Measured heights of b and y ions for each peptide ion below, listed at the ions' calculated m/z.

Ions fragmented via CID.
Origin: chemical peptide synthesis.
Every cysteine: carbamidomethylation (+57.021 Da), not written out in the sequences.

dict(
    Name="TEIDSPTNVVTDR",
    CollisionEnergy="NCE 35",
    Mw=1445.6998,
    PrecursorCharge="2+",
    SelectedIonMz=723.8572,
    peakList=[(231.098, 17, "b2"), (290.146, 2, "y2"), (344.182, 10, "b3"), (391.194, 20, "y3"), (451.241, 1, "y8^2"), (459.209, 13, "b4"), (490.262, 34, "y4"), (494.757, 6, "y9^2"), (546.241, 24, "b5"), (589.330, 8, "y5"), (608.812, 56, "y11^2"), (643.293, 1, "b6"), (673.333, 2, "y12^2"), (703.373, 7, "y6"), (744.341, 2, "b7"), (804.421, 4, "y7"), (858.384, 3, "b8"), (901.474, 100, "y8"), (957.452, 21, "b9"), (988.506, 54, "y9"), (1056.521, 14, "b10"), (1103.533, 60, "y10"), (1157.568, 2, "b11"), (1216.617, 29, "y11"), (1272.595, 3, "b12")]
)

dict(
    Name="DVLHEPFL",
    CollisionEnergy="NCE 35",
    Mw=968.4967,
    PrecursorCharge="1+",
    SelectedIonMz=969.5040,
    peakList=[(376.223, 2, "y3"), (465.246, 19, "b4"), (505.266, 2, "y4"), (594.288, 100, "b5"), (642.325, 11, "y5"), (691.341, 3, "b6"), (755.409, 5, "y6"), (838.409, 10, "b7"), (854.477, 3, "y7")]
)

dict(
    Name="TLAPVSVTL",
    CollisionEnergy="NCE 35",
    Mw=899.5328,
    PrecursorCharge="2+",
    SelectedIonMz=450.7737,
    peakList=[(132.102, 10, "y1"), (215.139, 24, "b2"), (233.150, 68, "y2"), (286.176, 27, "b3"), (332.218, 23, "y3"), (383.229, 3, "b4"), (419.250, 44, "y4"), (482.297, 34, "b5"), (518.318, 2, "y5"), (569.329, 27, "b6"), (615.371, 51, "y6"), (668.398, 100, "b7"), (686.408, 19, "y7"), (769.445, 88, "b8")]
)

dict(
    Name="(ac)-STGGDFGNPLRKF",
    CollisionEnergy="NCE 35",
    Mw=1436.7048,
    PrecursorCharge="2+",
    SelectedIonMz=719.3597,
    peakList=[(288.119, 2, "b3"), (294.181, 10, "y2"), (345.140, 2, "b4"), (387.735, 3, "y6^2"), (416.245, 6, "y7^2"), (450.282, 16, "y3"), (460.167, 9, "b5"), (489.780, 86, "y8^2"), (547.293, 5, "y9^2"), (563.366, 8, "y4"), (572.773, 5, "b11^2"), (575.804, 11, "y10^2"), (604.315, 24, "y11^2"), (607.236, 8, "b6"), (636.820, 3, "b12^2"), (654.838, 40, "y12^2"), (660.419, 100, "y5"), (664.257, 7, "b7"), (774.462, 16, "y6"), (778.300, 3, "b8"), (831.484, 43, "y7"), (875.353, 2, "b9"), (978.552, 36, "y8"), (988.437, 1, "b10"), (1093.579, 5, "y9"), (1144.538, 33, "b11"), (1150.600, 6, "y10"), (1207.622, 7, "y11"), (1272.633, 6, "b12")]
)